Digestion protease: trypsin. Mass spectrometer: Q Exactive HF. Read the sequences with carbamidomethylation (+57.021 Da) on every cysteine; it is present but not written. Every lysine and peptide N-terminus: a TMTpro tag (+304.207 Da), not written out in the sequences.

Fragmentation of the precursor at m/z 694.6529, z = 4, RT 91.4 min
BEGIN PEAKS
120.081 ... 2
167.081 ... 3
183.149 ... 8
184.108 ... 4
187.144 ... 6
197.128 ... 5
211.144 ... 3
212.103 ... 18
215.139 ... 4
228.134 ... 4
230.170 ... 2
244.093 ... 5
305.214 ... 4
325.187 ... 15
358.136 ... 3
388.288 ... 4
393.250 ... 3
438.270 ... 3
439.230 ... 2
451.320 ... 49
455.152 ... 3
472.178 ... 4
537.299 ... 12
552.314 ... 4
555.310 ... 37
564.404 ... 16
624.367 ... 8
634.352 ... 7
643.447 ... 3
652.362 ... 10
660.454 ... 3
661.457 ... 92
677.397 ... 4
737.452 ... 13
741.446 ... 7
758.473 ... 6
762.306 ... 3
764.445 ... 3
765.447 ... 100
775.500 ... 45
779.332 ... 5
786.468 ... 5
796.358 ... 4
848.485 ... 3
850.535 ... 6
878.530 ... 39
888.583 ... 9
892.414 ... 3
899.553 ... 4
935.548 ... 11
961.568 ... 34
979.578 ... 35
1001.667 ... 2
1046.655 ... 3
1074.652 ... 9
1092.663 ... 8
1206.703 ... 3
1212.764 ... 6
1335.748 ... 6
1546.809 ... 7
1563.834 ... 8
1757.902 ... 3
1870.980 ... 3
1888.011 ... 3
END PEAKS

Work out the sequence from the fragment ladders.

Converting the precursor at m/z 694.6529 (4+) to neutral mass gives 2774.582 Da.

y series | from C-terminus | start H2O + H+ (19.018):
y1 451.320: +432.302 = K(+304.21)
y2 564.404: +113.084 = L/I
y3 661.457: +97.053 = P
y4 775.500: +114.043 = N
y5 888.583: +113.083 = L/I
y6 1001.667: +113.084 = L/I
y8 1212.764: +211.097 = a gap that could be N + P
From the final y ion to the full peptide (MH+): 1562.83 = a gap, not read here

b series, reading in from the N-terminus, initial value a proton (1.007):
b2 555.310: +554.303 = a gap that could be S + Y, after taking off the terminal +304.21
b3 652.362: +97.052 = P
b4 765.447: +113.085 = L/I
b5 878.530: +113.083 = L/I
b6 979.578: +101.048 = T
b7 1092.663: +113.085 = L/I
b8 1206.703: +114.040 = N
b9 1335.748: +129.045 = E
b11 1563.834: +228.086 = a gap that could be M + P, or N + N
b ion 1888.011: +324.177 = a gap, not read here

Putting the steps together: [554.303 Da]PLLTLNE[228.086 Da][211.097 Da]LLNPLK. This is not a full sequence. Read L as L or I.

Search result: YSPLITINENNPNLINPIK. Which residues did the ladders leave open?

[TMTpro]-YS accounts for the 554.303 gap (calc. 554.303).
NN accounts for the 228.086 gap (calc. 228.086).
PN accounts for the 211.097 gap (calc. 211.096).
Total: 2774.583 Da calculated, 2774.582 Da from the precursor.

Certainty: 0.99
Peak annotations: internal-PL-CO 183.149, internal-NP-CO 184.108, internal-IT-CO 187.144, internal-IT-H2O 197.128, internal-PL 211.144, internal-NP 212.103, internal-IT 215.139, internal-IN 228.134, internal-NE 244.093, intact tag 305.214, internal-PNL 325.187, internal-NEN 358.136, internal-PNLI 438.270, internal-NPNL 439.230, y1 451.320, internal-NENN 472.178, b2-H2O 537.299, internal-PNLIN 552.314, b2 555.310, y2 564.404, a3 624.367, b3-H2O 634.352, y3-H2O 643.447, b3 652.362, y3 661.457, a4 737.452, y4-NH3 758.473, b4 765.447, y4 775.500, a5 850.535, b5 878.530, y5 888.583, b6-H2O 961.568, b6 979.578, y6 1001.667, b7-H2O 1074.652, b7 1092.663, b8 1206.703, y8 1212.764, b9 1335.748, b11-NH3 1546.809, b11 1563.834, b13-NH3 1757.902, b14-NH3 1870.980, b14 1888.011